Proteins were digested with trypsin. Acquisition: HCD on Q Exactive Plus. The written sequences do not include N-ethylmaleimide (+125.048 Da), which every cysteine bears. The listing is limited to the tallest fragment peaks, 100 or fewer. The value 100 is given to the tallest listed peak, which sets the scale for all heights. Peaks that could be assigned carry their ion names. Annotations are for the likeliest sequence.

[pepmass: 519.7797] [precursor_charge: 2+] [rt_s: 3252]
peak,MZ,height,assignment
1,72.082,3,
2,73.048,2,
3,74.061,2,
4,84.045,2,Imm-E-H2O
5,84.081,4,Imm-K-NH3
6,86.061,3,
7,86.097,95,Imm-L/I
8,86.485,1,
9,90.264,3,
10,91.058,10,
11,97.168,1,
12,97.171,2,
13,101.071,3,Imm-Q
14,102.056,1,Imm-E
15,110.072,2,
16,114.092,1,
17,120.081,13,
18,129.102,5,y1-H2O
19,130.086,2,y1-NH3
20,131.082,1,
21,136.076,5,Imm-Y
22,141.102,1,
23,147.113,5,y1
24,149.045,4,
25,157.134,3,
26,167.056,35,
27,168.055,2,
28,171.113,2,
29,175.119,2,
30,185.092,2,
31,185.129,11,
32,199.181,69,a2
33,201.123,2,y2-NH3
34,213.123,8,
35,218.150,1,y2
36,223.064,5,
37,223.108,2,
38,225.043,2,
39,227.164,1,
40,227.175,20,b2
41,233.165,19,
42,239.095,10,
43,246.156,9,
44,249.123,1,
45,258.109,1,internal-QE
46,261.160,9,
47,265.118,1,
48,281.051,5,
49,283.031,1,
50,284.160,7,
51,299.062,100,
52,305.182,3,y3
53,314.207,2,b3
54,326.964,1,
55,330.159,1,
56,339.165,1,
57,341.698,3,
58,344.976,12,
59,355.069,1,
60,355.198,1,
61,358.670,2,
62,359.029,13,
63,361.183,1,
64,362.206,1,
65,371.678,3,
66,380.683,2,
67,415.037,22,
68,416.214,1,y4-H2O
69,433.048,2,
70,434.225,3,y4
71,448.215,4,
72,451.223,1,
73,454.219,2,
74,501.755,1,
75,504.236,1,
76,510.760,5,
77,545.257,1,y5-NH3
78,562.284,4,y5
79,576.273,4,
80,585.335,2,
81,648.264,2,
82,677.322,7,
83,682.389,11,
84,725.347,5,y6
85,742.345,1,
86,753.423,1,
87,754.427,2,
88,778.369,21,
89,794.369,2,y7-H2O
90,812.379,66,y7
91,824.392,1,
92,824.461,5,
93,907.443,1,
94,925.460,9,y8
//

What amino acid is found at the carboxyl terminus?
Lysine, K.

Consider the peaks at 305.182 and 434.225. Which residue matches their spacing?
It works out to 129.043, which fits glutamate (E) (residue mass 129.043).

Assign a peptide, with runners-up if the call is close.
- IISYQESAK - strong

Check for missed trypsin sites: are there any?
None present.